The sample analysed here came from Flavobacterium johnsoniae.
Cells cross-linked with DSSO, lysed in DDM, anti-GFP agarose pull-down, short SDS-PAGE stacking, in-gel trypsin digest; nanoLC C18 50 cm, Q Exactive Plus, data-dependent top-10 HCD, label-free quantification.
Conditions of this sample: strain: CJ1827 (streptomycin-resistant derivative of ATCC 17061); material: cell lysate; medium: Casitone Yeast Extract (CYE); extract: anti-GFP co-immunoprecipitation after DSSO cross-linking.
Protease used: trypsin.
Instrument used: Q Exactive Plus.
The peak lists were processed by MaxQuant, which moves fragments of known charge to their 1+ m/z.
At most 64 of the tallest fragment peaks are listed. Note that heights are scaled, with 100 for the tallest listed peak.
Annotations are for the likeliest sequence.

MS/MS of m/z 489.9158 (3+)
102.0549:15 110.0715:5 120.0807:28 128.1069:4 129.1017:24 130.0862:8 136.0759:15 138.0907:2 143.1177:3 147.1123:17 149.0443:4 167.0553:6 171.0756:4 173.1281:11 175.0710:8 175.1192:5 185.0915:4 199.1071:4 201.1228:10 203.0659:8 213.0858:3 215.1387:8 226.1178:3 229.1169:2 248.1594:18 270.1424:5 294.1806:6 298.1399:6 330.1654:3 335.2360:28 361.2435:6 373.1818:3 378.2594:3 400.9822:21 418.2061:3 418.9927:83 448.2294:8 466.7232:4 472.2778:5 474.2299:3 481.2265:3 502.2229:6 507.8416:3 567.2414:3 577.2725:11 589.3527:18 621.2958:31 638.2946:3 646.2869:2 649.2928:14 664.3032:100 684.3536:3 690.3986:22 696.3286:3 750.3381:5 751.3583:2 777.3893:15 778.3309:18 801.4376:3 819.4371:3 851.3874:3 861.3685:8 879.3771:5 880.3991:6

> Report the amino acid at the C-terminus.
K = lysine.

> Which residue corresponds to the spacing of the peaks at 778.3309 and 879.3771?
The gap equals 101.0462 and corresponds to threonine (T), which has a residue mass of 101.0477.

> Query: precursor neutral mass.
Multiplying (m/z − 1.00728) by 3 gives a neutral mass of 1466.726 Da.

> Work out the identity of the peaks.
147.1123 [y1 +K], 248.1594 [y2 +T], 361.2435 [y3 +L], 589.3527 [y5 +VE], 690.3986 [y6 +T], 819.4371 [y7 +E], 373.1818 [b3 +TDR], 502.2229 [b4 +E], 649.2928 [b5 +F], 778.3309 [b6 +E], 879.3771 [b7 +T], 129.1017 [y1-H2O], 130.0862 [y1-NH3], 472.2778 [y4-H2O], 801.4376 [y7-H2O], 861.3685 [b7-H2O], 474.2299 [a4], 621.2958 [a5], 750.3381 [a6], 851.3874 [a7], 330.1654 [int. ETV], 102.0549 [Imm-E], 120.0807 [Imm-F]

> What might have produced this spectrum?
TDREFETVELTK
Estimated confidence: confident, 99%

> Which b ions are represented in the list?
b3, b4, b5, b6 and b7.